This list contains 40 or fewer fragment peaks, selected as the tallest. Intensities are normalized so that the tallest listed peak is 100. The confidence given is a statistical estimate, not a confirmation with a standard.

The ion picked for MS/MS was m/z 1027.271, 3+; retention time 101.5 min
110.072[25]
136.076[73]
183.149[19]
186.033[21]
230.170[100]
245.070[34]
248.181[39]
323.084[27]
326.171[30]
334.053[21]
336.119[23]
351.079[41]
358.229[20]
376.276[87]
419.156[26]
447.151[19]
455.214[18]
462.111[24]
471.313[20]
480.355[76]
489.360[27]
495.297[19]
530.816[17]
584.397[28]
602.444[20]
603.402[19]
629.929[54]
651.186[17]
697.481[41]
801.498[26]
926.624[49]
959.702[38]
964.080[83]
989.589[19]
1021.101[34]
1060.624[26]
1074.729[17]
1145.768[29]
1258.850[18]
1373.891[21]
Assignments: 376.276 [y1]; 603.402 [y3]; 926.624 [y6]; 358.229 [b1]; 471.313 [b2]; 584.397 [b3]; 697.481 [b4]; 989.589 [b6]; 1060.624 [b7]; 326.171 [int(VPE)]; 110.072 [imm. H]; 136.076 [imm. Y]; 230.170 [cleaved tag]
Candidates, best first:
* [+229.1629]-QILLYEALGAAVPEFAHTPLILNK[+229.1629], probability 0.85
Mods: a TMT 6/10/11-plex tag on the N-terminus and a TMT 6/10/11-plex tag on K24 | Molecular formula: C140[13C]8H237N31[15N]2O37 | Explained intensity: 40% | Bond coverage: 9 of 23 | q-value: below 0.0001 | From protein: Glutamate--tRNA ligase (gltX, Q8L1E5) | Protein positions: 221-244 | Protein's organism: Synechococcus elongatus

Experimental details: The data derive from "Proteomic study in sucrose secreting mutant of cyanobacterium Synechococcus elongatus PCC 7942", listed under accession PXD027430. Origin (species): Synechococcus elongatus PCC 7942 = FACHB-805. Recorded for this sample: strain: PCC 7942. The proteins were cleaved with trypsin. Instrument used: Q Exactive HF.